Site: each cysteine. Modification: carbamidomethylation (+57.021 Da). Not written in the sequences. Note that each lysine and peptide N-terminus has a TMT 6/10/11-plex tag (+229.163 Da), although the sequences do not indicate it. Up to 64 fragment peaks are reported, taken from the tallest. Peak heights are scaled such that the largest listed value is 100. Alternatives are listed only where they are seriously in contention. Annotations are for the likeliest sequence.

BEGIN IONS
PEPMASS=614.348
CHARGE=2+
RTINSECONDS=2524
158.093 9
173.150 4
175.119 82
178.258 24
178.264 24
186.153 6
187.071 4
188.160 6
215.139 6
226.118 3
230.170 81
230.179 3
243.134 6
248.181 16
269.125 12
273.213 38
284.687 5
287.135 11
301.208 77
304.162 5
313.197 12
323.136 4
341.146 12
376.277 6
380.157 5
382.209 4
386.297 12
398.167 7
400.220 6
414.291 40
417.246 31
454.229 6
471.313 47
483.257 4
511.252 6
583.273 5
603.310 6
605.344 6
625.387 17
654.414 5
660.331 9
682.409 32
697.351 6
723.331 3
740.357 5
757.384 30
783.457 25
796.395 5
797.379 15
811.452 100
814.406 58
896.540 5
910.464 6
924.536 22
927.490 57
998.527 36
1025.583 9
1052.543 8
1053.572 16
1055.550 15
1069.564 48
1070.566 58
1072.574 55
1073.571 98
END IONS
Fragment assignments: 175.119: y1, 304.162: y2, 417.246: y3, 603.310: y5, 660.331: y6, 757.384: y7, 814.406: y8, 927.490: y9, 301.208: b1, 414.291: b2, 471.313: b3, 625.387: b5, 682.409: b6, 811.452: b7, 924.536: b8, 1053.572: b9, 158.093: y1-NH3, 287.135: y2-NH3, 400.220: y3-NH3, 740.357: y7-NH3, 796.395: y8-H2O, 797.379: y8-NH3, 910.464: y9-NH3, 273.213: a1, 386.297: a2, 654.414: a6, 783.457: a7, 896.540: a8, 1025.583: a9, 605.344: p-H2O^2+, 187.071: internal-GE, 215.139: internal-EL-CO, 243.134: internal-EL, 269.125: internal-GPGG, 341.146: internal-PGGE, 454.229: internal-PGGEL, 583.273: internal-PGGELE, 230.170: tag ion
First choice: ALGPGGELER
Posterior probability: 99%
Modifications: only the fixed ones; Chemical formula: C50[13C]4H91N14[15N]O17; Theoretical neutral mass: 1226.6822 Da; Residues whose order the peaks leave open: none

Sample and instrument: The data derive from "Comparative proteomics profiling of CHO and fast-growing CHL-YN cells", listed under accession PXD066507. The sample was taken from Cricetulus griseus. Recorded for this sample: tmt channels: CHO-K1-IgG cells, CHL-YN-IgG cells, lung tissue (triplicates); fraction: 23. Protease: trypsin. Recorded with HCD fragmentation (instrument: Orbitrap Fusion Lumos).